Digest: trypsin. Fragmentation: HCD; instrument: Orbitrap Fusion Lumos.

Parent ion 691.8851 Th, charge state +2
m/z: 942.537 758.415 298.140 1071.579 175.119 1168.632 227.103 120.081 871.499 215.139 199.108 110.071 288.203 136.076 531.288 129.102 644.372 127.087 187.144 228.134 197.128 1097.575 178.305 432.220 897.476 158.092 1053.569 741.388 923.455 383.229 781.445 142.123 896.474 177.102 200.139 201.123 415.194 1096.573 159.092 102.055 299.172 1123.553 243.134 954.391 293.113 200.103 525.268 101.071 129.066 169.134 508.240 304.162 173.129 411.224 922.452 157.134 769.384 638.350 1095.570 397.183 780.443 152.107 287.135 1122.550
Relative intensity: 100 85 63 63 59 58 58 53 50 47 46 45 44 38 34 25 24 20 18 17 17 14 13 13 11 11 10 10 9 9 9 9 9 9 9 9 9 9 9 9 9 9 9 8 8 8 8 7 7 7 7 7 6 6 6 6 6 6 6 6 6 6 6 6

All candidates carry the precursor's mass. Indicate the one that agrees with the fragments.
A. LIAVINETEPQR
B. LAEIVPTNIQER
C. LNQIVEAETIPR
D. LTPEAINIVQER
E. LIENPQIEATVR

D
A count of matched b and y ions gives 1 for A, 3 for B, 3 for C, 11 for D and 1 for E.

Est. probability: 99%
Marked peaks: y1 at 175.119 | y2 at 304.162 | y3 at 432.220 | y4 at 531.288 | y5 at 644.372 | y6 at 758.415 | y7 at 871.499 | y8 at 942.537 | y9 at 1071.579 | y10 at 1168.632 | b2 at 215.139 | y1-NH3 at 158.092 | y2-NH3 at 287.135 | y3-NH3 at 415.194 | y6-NH3 at 741.388 | y9-H2O at 1053.569 | b2-H2O at 197.128 | a2 at 187.144 | internal TP at 199.108 | internal IN-CO at 200.139 | internal PE at 227.103 | internal IN at 228.134 | internal PEA at 298.140 | internal AIN at 299.172 | internal PEAI at 411.224 | internal PEAIN at 525.268 | internal PEAINI at 638.350 | Imm-Q at 101.071 | Imm-E at 102.055